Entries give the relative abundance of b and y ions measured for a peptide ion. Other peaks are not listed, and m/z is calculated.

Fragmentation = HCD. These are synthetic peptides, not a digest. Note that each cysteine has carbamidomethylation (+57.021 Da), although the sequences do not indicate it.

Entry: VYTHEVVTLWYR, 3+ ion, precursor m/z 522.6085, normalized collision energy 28
175.119 / 8% y1; 262.634 / 4% y3²⁺; 263.139 / 6% b2; 315.648 / 4% b5²⁺; 319.176 / 8% y4²⁺; 338.182 / 25% y2;
365.182 / 7% b6²⁺; 369.700 / 3% y5²⁺; 414.716 / 2% b7²⁺; 419.235 / 1% y6²⁺; 465.240 / 6% b8²⁺; 501.246 / 4% b4;
524.262 / 100% y3; 601.819 / 14% y9²⁺; 630.288 / 29% b5; 637.346 / 45% y4; 652.343 / 21% y10²⁺; 729.357 / 55% b6;
733.875 / 23% y11²⁺; 738.393 / 67% y5; 828.425 / 22% b7; 837.462 / 16% y6; 929.473 / 13% b8; 936.530 / 9% y7;
1042.557 / 2% b9; 1065.573 / 10% y8

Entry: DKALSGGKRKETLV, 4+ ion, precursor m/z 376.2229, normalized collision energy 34
118.086 / 100% y1; 231.170 / 10% y2; 244.129 / 48% b2; 258.145 / 4% b5²⁺; 286.656 / 1% b6²⁺; 310.863 / 10% y8³⁺;
315.166 / 72% b3; 358.880 / 2% y10³⁺; 379.214 / 10% b8²⁺; 424.574 / 8% b12³⁺; 428.250 / 32% b4; 457.264 / 22% b9²⁺;
461.261 / 6% y4; 462.268 / 21% b13³⁺; 462.952 / 5% y13³⁺; 465.790 / 58% y8²⁺; 494.301 / 41% y9²⁺; 537.817 / 67% y10²⁺;
585.833 / 4% b11²⁺; 594.359 / 5% y11²⁺; 629.878 / 2% y12²⁺; 636.357 / 6% b12²⁺; 757.420 / 3% b8; 913.521 / 2% b9;
930.573 / 2% y8

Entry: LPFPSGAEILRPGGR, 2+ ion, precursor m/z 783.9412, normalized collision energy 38
175.119 / 42% y1; 211.144 / 68% b2; 358.213 / 8% b3; 386.215 / 43% y4; 542.316 / 4% y5; 605.339 / 100% y12²⁺;
678.873 / 28% y13²⁺; 727.399 / 48% y14²⁺; 1209.670 / 33% y12; 1356.738 / 7% y13

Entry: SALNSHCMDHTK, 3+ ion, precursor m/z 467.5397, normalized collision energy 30
147.113 / 13% y1; 159.076 / 49% b2; 248.160 / 20% y2; 272.160 / 2% b3; 385.219 / 15% y3; 464.692 / 28% y7²⁺;
500.246 / 5% y4; 508.208 / 36% y8²⁺; 565.229 / 63% y9²⁺; 621.771 / 100% y10²⁺; 631.287 / 9% y5; 657.290 / 27% y11²⁺;
791.317 / 29% y6; 928.376 / 14% y7; 1015.408 / 10% y8; 1016.392 / 6% b9; 1129.451 / 2% y9

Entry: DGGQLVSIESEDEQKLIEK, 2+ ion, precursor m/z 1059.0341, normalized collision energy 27
147.113 / 6% y1; 173.056 / 2% b2; 230.077 / 3% b3; 276.155 / 20% y2; 358.136 / 34% b4; 389.239 / 12% y3;
471.220 / 54% b5; 502.324 / 12% y4; 570.288 / 44% b6; 630.419 / 6% y5; 657.320 / 11% b7; 758.477 / 10% y6;
770.404 / 4% b8; 774.394 / 11% y13²⁺; 823.928 / 14% y14²⁺; 864.918 / 5% b16²⁺; 880.470 / 17% y15²⁺; 887.520 / 9% y7;
899.447 / 10% b9; 944.499 / 4% y16²⁺; 973.010 / 5% y17²⁺; 986.479 / 3% b10; 1001.521 / 30% y18²⁺; 1002.547 / 12% y8;
1131.589 / 6% y9; 1218.621 / 30% y10; 1347.664 / 49% y11; 1460.748 / 25% y12; 1487.650 / 2% b14; 1547.780 / 100% y13;
1615.745 / 3% b15; 1646.848 / 29% y14; 1728.829 / 8% b16; 1759.932 / 7% y15; 1841.913 / 10% b17

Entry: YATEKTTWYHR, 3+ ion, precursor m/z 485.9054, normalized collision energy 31
175.119 / 18% y1; 235.108 / 31% b2; 238.124 / 3% y3²⁺; 312.178 / 18% y2; 331.164 / 4% y4²⁺; 336.155 / 3% b3;
381.688 / 3% y5²⁺; 398.198 / 3% b7²⁺; 432.212 / 5% y6²⁺; 475.241 / 37% y3; 496.259 / 27% y7²⁺; 560.780 / 10% y8²⁺;
593.293 / 4% b5; 611.304 / 100% y9²⁺; 646.823 / 85% y10²⁺; 661.320 / 21% y4; 762.368 / 25% y5; 863.416 / 27% y6;
991.511 / 8% y7

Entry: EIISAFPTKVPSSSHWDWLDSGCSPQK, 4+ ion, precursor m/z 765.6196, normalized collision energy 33
147.113 / 14% y1; 243.134 / 53% b2; 275.171 / 9% y2; 372.224 / 100% y3; 459.256 / 34% y4; 619.287 / 18% y5;
628.316 / 3% b17³⁺; 661.356 / 5% b6; 676.308 / 40% y6; 758.408 / 5% b7; 763.340 / 79% y7; 800.374 / 7% y21³⁺;
808.352 / 8% y13²⁺; 849.397 / 5% y22³⁺; 878.367 / 90% y8; 895.384 / 4% y15²⁺; 902.087 / 8% y24³⁺; 941.970 / 5% b17²⁺;
987.426 / 65% y17²⁺; 991.451 / 38% y9; 1036.960 / 11% y18²⁺; 1101.008 / 8% y19²⁺; 1151.531 / 7% y20²⁺; 1177.531 / 33% y10;
1192.582 / 6% b21²⁺; 1200.058 / 21% y21²⁺; 1292.558 / 43% y11; 1478.637 / 17% y12; 1973.845 / 4% y17

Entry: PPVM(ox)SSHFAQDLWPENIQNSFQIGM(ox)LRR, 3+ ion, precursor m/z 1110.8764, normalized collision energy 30
175.119 / 32% y1; 294.181 / 23% b3; 441.217 / 14% b4; 528.249 / 14% b5; 607.269 / 28% b11²⁺; 615.281 / 16% b6;
663.811 / 27% b12²⁺; 752.340 / 11% b7; 796.920 / 15% y13²⁺; 899.408 / 13% b8; 909.968 / 42% y15²⁺; 970.445 / 12% b9;
1003.007 / 14% y16²⁺; 1059.549 / 100% y17²⁺; 1213.531 / 40% b11; 1216.611 / 27% y20²⁺; 1290.145 / 19% y21²⁺; 1326.615 / 16% b12;
1358.674 / 18% y22²⁺; 1445.706 / 10% y24²⁺; 1512.694 / 19% b13

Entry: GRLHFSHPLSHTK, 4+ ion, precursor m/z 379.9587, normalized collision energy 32
147.113 / 41% y1; 193.113 / 6% y3²⁺; 214.130 / 38% b2; 232.640 / 24% b4²⁺; 248.160 / 45% y2; 279.149 / 12% b7³⁺;
306.174 / 13% b5²⁺; 327.214 / 9% b3; 341.698 / 35% y6²⁺; 349.195 / 11% b9³⁺; 349.690 / 23% b6²⁺; 385.219 / 22% y3;
410.227 / 17% y7²⁺; 418.220 / 58% b7²⁺; 435.235 / 15% y11³⁺; 464.273 / 100% b4; 466.746 / 12% b8²⁺; 472.251 / 77% y4;
523.288 / 10% b9²⁺; 527.277 / 5% y9²⁺; 585.336 / 59% y5; 611.341 / 54% b5; 635.334 / 7% b11²⁺; 682.388 / 53% y6;
698.373 / 86% b6; 835.432 / 44% b7

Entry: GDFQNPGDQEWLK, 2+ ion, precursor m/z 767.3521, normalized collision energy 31
147.113 / 7% y1; 173.056 / 1% b2; 260.197 / 6% y2; 320.124 / 8% b3; 446.276 / 7% y3; 448.183 / 5% b4;
486.743 / 12% y8²⁺; 543.764 / 1% y9²⁺; 562.226 / 8% b5; 575.319 / 5% y4; 607.794 / 1% y10²⁺; 659.278 / 1% b6;
703.377 / 8% y5; 818.404 / 4% y6; 875.426 / 9% y7; 972.479 / 100% y8; 1086.521 / 26% y9; 1214.580 / 2% y10;
1274.507 / 1% b11; 1387.591 / 1% b12

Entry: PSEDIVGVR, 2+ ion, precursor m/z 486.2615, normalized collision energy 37
175.119 / 18% y1; 185.092 / 17% b2; 274.187 / 2% y2; 314.135 / 3% b3; 331.209 / 12% y3; 429.162 / 14% b4;
430.277 / 21% y4; 542.246 / 1% b5; 543.361 / 43% y5; 658.388 / 28% y6; 787.431 / 32% y7; 874.463 / 100% y8

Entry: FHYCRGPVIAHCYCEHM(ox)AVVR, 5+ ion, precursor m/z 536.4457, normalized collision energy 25
175.119 / 10% y1; 274.187 / 7% y2; 285.135 / 100% b2; 296.168 / 16% y5²⁺; 364.697 / 8% y6²⁺; 373.256 / 11% y3;
382.668 / 4% b5²⁺; 444.293 / 38% y4; 446.889 / 30% b11³⁺; 447.523 / 13% y10³⁺; 448.198 / 14% b3; 500.233 / 18% b12³⁺;
509.234 / 36% y8²⁺; 509.240 / 36% b8²⁺; 554.583 / 6% y13³⁺; 554.587 / 6% b13³⁺; 565.782 / 9% b9²⁺; 590.766 / 29% y9²⁺;
591.328 / 14% y5; 601.300 / 44% b10²⁺; 638.964 / 5% y16³⁺; 650.945 / 10% b15³⁺; 669.830 / 11% b11²⁺; 670.781 / 50% y10²⁺;
696.631 / 9% b16³⁺; 739.310 / 9% y11²⁺; 975.913 / 4% b15²⁺